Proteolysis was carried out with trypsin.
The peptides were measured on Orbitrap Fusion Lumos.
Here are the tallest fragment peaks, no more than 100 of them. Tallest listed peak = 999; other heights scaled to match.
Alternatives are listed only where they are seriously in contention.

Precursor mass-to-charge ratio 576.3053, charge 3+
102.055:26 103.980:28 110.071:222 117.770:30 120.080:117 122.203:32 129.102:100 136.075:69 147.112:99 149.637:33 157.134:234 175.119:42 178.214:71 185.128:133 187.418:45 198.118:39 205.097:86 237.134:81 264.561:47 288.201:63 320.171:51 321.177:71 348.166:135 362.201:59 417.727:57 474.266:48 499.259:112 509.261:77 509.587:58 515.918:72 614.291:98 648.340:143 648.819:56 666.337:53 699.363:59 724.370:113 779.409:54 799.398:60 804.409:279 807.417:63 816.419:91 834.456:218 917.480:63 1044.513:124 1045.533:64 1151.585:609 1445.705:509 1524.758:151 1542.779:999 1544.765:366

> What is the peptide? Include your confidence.
1. IAPNGRPFFIDHNTK, confident, 99%

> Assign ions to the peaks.
110.071 imm H, 120.080 imm F, 129.102 y1-H2O+, 147.112 y1+, 157.134 a2+, 185.128 b2+, 362.201 y3+, 499.259 y4+, 614.291 y5+, 666.337 y11++, 807.417 y14++, 1445.705 y12+, 1524.758 y13-H2O+, 1542.779 y13+

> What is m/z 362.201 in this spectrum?
The m/z 362.201 peak is y3+, meaning the last 3 residues (NTK), charge 1+.